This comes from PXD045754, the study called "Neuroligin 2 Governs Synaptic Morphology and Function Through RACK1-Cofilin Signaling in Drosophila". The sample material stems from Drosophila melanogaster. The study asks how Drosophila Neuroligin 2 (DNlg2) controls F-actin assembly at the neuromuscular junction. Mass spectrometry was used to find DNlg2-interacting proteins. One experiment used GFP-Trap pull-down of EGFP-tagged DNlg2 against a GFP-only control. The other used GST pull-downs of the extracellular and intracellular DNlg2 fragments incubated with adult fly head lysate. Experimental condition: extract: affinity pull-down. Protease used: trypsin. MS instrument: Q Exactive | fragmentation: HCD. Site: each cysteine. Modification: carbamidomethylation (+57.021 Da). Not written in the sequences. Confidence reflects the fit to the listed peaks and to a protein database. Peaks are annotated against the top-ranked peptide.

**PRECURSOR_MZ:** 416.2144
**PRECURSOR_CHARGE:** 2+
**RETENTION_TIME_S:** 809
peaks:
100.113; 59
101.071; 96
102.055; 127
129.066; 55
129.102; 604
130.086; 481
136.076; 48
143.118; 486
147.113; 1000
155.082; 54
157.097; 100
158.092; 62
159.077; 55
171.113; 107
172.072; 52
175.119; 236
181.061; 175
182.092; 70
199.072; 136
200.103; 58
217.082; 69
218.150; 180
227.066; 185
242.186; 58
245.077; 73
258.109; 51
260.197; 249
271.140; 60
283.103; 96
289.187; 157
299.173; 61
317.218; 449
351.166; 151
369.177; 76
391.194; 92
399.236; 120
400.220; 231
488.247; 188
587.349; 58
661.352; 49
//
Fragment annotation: 147.113 (y1+ +K); 218.150 (y2+ +A); 289.187 (y3+ +A); 587.349 (y6+ +GIQ); 245.077 (b2+ +ED); 129.102 (y1-H2O+); 130.086 (y1-NH3+); 399.236 (y4-H2O+); 400.220 (y4-NH3+); 227.066 (b2-H2O+); 102.055 (a1+); 217.082 (a2+); 271.140 (int(QAA)); 299.173 (int(GIQ)); 101.071 (imm(Q))
Likeliest peptide: EDGIQAAK, very high, 99%
Modified residues: none
Elemental formula: C34H58N10O14
Mass error: +1.0 ppm
Matched intensity: 52%
Cleavages seen: 4 of 7
Order not fixed by the main ion series: E1-D2, G3-Q5